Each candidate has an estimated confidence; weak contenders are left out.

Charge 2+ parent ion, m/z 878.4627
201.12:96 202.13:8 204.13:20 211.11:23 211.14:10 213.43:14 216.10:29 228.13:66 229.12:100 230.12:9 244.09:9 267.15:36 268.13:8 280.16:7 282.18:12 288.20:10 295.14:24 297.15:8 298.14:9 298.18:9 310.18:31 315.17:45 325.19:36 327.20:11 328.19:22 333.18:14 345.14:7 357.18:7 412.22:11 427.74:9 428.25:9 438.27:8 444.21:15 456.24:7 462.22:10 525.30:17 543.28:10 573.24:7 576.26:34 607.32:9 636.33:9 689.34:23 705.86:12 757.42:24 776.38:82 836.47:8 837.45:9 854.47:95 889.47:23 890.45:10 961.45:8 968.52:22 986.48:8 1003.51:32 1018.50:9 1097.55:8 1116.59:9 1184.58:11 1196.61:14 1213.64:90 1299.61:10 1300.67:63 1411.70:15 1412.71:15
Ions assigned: 201.12 is a2; 211.11 is b2-H2O; 216.10 is int(QS); 229.12 is b2; 310.18 is b3-H2O; 315.17 is y3-H2O; 325.19 is int(PLN); 328.19 is b3; 333.18 is y3; 357.18 is int(LNE); 412.22 is int(VQSP); 428.25 is a4; 438.27 is int(PLNI); 444.21 is y4-H2O; 456.24 is b4; 462.22 is y4; 525.30 is int(PLNIS); 543.28 is b5; 576.26 is y5; 607.32 is y11 2+; 689.34 is y6; 705.86 is y13-H2O 2+; 776.38 is y7; 889.47 is y8; 986.48 is y9-NH3; 1003.51 is y9; 1116.59 is y10; 1196.61 is y11-NH3; 1213.64 is y11; 1300.67 is y12; 1411.70 is y13-NH3; 1412.71 is y13-NH3 isotope
What it could be:
- EVVQSPLNISLNEEGK 99%
Modifications: none
Precursor mass error: +3.3 ppm
Matched intensity: 64%
Backbone bonds with an ion: 12 of 15
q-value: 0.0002
Source protein: Nucleoprotein TPR (Tpr, F1MA98)
Taxon: Rattus norvegicus
Order taken from the database: E1-V2, E14-K16

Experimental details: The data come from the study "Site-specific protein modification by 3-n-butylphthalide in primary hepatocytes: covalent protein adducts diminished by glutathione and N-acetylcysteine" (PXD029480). The sample is from Rattus norvegicus. The protease here was trypsin. The instrument used was Q Exactive HF-X.